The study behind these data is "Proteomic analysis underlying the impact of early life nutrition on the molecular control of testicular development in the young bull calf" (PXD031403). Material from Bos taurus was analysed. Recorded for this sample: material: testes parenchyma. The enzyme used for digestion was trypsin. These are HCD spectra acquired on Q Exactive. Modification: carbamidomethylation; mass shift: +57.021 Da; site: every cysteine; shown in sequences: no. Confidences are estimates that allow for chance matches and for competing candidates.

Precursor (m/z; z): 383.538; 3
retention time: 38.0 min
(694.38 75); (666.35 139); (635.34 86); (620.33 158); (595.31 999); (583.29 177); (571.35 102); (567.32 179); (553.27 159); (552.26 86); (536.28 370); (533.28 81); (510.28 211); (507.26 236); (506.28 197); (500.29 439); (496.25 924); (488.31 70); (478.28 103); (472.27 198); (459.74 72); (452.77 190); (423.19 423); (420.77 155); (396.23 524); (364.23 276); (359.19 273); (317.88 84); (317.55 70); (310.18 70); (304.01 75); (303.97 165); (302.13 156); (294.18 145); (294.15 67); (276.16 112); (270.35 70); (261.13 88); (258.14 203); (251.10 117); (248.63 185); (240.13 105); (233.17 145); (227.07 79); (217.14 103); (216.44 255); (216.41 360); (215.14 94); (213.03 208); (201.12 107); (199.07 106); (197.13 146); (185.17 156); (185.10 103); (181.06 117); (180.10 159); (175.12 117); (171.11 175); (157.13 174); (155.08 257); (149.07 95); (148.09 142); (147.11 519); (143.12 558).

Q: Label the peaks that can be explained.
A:
* 147.11 = y1
* 276.16 = y2
* 423.19 = y3
* 536.28 = y4
* 635.34 = y5
* 396.23 = y6^2
* 452.77 = y7^2
* 510.28 = y8^2
* 258.14 = y2-18
* 359.19 = y3-64
* 472.27 = y4-64
* 571.35 = y5-64
* 364.23 = y6-64^2
* 420.77 = y7-64^2
* 227.07 = b2-18
* 496.25 = b4-18
* 248.63 = b4-18^2

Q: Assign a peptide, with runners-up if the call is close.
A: EDLRVLM(ox)EK
Confidence: 99%
Lower-ranked matches: none found